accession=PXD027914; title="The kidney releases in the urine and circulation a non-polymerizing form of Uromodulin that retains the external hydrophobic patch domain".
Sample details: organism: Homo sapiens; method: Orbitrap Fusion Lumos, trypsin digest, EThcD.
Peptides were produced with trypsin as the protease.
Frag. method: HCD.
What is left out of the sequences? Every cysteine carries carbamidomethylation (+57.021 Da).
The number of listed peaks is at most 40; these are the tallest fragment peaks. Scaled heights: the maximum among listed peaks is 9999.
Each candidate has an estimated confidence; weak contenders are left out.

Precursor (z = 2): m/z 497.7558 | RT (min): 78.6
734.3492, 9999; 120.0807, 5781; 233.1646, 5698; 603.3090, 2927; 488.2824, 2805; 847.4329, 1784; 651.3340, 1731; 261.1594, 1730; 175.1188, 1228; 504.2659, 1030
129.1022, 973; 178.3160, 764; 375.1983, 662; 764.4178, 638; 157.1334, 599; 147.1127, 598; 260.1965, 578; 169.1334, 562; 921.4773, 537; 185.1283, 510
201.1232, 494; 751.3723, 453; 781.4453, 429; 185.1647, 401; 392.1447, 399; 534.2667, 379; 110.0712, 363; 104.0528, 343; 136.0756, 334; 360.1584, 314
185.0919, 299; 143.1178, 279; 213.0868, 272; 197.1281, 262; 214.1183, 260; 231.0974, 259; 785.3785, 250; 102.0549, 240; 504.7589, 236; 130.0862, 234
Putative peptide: FLMDLAER
Confidence in the match: 99%
Competing matches: none
Mods: none
Formula: C44H71N11O13S
Bonds covered: 6 of 7
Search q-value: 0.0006
Observed mass: 993.497 Da
Residues the ladder does not order: A6-E7
Identified fragments: 734.35 -> y6 | 120.08 -> imm F | 233.16 -> a2 | 603.31 -> y5 | 488.28 -> y4 | 847.43 -> y7 | 261.16 -> b2 | 175.12 -> y1 | 375.20 -> y3 | 157.13 -> internal LA-CO | 185.13 -> internal LA | 104.05 -> imm M | 360.16 -> internal LMD | 102.05 -> imm E